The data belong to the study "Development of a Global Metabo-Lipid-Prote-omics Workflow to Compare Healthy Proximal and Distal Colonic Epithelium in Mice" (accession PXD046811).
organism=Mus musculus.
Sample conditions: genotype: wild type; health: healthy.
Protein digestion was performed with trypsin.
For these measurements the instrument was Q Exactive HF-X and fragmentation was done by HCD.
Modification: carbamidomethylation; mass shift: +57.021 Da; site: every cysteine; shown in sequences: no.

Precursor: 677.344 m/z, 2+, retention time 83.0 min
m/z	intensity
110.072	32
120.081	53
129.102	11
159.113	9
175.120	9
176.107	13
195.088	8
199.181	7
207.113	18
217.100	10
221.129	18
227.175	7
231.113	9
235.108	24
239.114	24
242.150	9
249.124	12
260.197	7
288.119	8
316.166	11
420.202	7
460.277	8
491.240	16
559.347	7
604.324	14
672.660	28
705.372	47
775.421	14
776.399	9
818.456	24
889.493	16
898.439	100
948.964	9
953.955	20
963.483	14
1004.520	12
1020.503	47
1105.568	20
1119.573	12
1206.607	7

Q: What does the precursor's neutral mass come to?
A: 1352.673 Da, from (m/z − 1.00728) × 2.

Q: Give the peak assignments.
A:
175.120 → y1
420.202 → y3
491.240 → y4
604.324 → y5
705.372 → y6
818.456 → y7
889.493 → y8
1004.520 → y9
1105.568 → y10
1206.607 → y11
249.124 → b2
231.113 → b2-H2O
221.129 → a2
288.119 → internal-TDA
120.081 → Imm-F

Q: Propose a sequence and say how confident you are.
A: FTTDAITLAMNR
Probability correct: 85%
Not ruled out: none in contention

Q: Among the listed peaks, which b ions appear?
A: b2.

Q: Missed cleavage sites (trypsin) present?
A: No missed cleavages.

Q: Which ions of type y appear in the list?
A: y1, y3, y4, y5, y6, y7, y8, y9, y10 and y11.

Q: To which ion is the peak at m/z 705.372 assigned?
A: Ion: y6. m/z: 705.372. Corresponds to the last 6 residues (TLAMNR), charge 1+.